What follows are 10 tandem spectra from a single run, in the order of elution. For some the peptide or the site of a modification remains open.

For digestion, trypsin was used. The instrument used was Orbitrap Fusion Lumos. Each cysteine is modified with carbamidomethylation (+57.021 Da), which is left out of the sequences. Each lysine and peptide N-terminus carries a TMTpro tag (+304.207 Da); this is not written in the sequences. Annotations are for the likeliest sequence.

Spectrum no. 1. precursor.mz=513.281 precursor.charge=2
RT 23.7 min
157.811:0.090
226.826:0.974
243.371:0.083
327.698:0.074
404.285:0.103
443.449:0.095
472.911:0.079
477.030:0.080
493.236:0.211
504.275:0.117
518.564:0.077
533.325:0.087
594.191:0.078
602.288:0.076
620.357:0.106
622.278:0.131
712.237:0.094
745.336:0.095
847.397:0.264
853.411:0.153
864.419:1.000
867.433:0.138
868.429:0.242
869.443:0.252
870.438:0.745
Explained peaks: 404.285 (b1) | 493.236 (y5) | 504.275 (precursor-18^2) | 533.325 (b2) | 620.357 (b3) | 622.278 (y6)
Candidates: {"VESSSGR": 0.50}

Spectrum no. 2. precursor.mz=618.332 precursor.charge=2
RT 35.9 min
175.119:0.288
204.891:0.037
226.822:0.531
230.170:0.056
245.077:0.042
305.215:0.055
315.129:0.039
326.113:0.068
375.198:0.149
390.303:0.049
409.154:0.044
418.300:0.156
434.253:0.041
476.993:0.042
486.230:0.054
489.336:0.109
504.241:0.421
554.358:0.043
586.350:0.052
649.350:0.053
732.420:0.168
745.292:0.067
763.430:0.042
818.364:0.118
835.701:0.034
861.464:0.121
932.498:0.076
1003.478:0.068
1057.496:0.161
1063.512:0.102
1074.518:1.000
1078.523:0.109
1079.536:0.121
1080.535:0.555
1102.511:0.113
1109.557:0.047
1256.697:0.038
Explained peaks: 175.119 (y1) | 305.215 (whole tag) | 315.129 (internal AQD) | 375.198 (y3) | 390.303 (a1) | 418.300 (b1) | 486.230 (y4-18) | 489.336 (b2) | 504.241 (y4) | 732.420 (b4) | 818.364 (y7) | 861.464 (b5) | 932.498 (b6)
Candidates: {"LAQDEAER": 0.90}
Modified residues: only the fixed ones

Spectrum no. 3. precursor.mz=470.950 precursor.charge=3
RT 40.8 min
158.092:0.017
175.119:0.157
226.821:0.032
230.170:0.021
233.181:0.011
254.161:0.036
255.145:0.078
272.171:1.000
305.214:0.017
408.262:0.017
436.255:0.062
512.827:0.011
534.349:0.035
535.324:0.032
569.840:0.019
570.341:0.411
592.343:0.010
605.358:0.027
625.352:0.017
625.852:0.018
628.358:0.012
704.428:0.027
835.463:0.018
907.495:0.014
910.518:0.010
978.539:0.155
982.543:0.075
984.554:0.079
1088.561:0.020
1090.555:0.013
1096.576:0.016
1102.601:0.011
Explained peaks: 158.092 (y1-17) | 175.119 (y1) | 254.161 (y2-18) | 255.145 (y2-17) | 272.171 (y2) | 305.214 (whole tag) | 408.262 (a1) | 436.255 (b1) | 512.827 (b4^2) | 535.324 (b2) | 570.341 (b5^2) | 592.343 (b3) | 605.358 (internal GKD) | 704.428 (internal VGKD)
Candidates: {"MVGKDPR": 0.95}
Modified residues: only the fixed ones

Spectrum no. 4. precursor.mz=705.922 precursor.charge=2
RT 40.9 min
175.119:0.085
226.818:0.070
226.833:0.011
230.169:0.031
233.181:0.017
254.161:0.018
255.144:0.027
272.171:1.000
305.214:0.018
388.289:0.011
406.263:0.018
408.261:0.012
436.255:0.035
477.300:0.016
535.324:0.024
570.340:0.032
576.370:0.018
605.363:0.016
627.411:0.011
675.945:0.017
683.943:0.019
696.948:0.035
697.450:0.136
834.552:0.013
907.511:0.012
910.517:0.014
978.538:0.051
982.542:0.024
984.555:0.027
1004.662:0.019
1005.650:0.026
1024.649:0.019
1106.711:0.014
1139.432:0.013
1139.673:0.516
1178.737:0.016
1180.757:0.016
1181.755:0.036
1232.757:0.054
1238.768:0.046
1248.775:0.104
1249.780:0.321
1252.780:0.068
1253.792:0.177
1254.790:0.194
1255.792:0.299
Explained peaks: 175.119 (y1) | 254.161 (y2-18) | 255.144 (y2-17) | 272.171 (y2) | 305.214 (whole tag) | 408.261 (a1) | 436.255 (b1) | 535.324 (b2) | 570.340 (b5^2) | 1024.649 (b4) | 1139.673 (b5)
Candidates: {"MVGKDPR": 0.60}

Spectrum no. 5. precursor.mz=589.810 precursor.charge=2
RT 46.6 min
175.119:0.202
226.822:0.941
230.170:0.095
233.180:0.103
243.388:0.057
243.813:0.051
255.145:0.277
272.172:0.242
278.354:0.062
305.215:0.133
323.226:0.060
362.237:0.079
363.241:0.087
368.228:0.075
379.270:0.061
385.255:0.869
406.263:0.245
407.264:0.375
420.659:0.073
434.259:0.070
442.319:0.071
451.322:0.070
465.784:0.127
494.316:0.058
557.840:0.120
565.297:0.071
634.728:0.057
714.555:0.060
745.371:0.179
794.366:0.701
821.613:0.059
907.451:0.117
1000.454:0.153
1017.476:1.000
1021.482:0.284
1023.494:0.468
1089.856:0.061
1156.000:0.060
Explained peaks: 175.119 (y1) | 255.145 (y2-17) | 272.172 (y2) | 305.215 (whole tag) | 368.228 (y3-17) | 385.255 (y3) | 406.263 (a1) | 434.259 (b1) | 565.297 (b2) | 745.371 (y6) | 794.366 (b4) | 907.451 (b5)
Candidates: {"EMNDLPR": 0.85}
Modified residues: only the fixed ones

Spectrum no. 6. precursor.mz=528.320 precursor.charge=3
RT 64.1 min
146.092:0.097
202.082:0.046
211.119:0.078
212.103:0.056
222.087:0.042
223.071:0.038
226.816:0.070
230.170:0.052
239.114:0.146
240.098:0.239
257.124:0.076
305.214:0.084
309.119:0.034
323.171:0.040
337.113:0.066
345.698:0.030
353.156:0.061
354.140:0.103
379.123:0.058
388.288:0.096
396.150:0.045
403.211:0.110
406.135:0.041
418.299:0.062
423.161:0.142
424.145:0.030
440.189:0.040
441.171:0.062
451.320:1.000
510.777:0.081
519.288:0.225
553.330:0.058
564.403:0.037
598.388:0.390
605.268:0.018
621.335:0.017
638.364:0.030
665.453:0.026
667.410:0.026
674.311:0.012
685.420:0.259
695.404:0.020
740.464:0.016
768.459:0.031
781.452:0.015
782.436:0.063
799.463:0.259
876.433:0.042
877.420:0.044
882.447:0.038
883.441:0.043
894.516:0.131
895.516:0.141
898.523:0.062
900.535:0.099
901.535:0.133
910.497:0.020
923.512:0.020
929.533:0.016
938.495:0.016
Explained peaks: 305.214 (whole tag) | 345.698 (b3^2) | 354.140 (internal THD) | 403.211 (b4^2) | 451.320 (y1) | 553.330 (b2) | 564.403 (y2) | 665.453 (y3)
Candidates: {"FTHDLTLK": 0.80}

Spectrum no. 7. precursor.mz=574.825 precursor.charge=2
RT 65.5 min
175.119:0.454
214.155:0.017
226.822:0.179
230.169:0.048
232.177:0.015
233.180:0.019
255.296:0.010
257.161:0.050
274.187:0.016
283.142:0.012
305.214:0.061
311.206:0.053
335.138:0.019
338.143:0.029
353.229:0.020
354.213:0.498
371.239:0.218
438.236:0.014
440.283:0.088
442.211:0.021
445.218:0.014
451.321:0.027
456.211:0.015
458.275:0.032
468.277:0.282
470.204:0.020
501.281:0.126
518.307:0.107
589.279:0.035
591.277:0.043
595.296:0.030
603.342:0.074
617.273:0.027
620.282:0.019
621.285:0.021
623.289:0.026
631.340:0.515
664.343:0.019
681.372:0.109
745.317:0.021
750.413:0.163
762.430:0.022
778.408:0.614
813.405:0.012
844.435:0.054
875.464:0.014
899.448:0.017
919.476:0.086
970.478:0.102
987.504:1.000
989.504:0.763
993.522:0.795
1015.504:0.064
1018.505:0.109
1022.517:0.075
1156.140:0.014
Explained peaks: nothing assigned
Candidates: unassigned

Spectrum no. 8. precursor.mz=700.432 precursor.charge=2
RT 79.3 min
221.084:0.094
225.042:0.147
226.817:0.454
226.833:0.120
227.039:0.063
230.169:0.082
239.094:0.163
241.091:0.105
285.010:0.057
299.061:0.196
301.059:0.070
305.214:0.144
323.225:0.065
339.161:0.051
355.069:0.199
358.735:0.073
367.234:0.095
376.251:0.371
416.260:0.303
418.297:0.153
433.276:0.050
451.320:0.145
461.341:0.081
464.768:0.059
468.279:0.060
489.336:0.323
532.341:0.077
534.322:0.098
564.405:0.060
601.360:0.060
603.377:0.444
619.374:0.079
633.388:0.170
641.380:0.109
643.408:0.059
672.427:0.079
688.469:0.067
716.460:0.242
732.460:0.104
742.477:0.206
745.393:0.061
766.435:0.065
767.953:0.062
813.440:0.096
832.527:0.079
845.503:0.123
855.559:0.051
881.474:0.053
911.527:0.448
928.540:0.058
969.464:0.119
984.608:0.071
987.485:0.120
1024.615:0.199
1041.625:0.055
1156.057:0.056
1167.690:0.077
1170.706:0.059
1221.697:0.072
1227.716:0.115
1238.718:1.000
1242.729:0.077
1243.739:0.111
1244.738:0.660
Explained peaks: 305.214 (whole tag) | 367.234 (internal LPGV) | 376.251 (b1) | 416.260 (y4) | 461.341 (a2) | 489.336 (b2) | 643.408 (b4) | 742.477 (b5) | 855.559 (b6) | 911.527 (y9) | 984.608 (b7) | 1024.615 (y10) | 1041.625 (b8)
Candidates: {"ALPGVLEGIAR": 0.95}
Modified residues: only the fixed ones

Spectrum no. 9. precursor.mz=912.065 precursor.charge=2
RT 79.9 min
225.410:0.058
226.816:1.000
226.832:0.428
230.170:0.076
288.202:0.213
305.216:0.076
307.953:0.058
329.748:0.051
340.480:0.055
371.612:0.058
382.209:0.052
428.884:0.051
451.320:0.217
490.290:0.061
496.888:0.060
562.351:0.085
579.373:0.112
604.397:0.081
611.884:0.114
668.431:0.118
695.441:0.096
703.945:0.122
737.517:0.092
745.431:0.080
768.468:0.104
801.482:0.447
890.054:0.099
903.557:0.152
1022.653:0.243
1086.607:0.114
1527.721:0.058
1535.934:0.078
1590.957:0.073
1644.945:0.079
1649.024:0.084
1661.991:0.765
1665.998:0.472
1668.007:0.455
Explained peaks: 288.202 (y2) | 305.216 (whole tag) | 562.351 (b5^2) | 611.884 (b6^2) | 668.431 (b7^2) | 695.441 (b8-17^2) | 703.945 (b8^2) | 737.517 (b1) | 768.468 (b9^2) | 801.482 (y7) | 903.557 (precursor-17^2) | 1022.653 (b4) | 1086.607 (y10) | 1535.934 (b9) | 1649.024 (b10)
Candidates: {"KGIDTVLAELR": 0.95}
Modified residues: only the fixed ones

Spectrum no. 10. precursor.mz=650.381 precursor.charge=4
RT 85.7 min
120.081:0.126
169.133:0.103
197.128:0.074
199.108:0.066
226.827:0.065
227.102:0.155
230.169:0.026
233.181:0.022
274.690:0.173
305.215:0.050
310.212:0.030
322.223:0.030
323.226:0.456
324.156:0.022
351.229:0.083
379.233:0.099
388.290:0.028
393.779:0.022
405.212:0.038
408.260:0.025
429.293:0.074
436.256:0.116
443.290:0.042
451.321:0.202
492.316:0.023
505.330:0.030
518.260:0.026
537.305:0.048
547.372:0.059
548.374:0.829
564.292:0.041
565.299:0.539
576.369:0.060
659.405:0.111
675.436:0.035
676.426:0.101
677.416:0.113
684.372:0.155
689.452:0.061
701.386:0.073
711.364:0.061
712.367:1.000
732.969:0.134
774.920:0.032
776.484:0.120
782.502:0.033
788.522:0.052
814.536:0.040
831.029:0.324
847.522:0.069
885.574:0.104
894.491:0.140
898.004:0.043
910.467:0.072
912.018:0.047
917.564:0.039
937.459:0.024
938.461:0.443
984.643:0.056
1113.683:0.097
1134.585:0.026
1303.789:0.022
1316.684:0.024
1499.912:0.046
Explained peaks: 274.690 (y2^2) | 305.215 (whole tag) | 408.260 (a1) | 436.256 (b1) | 451.321 (y1) | 548.374 (y2) | 659.405 (y3-18) | 677.416 (y3) | 847.522 (y5)
Candidates: {"MLPSKEVEQTGLEPK": 0.75}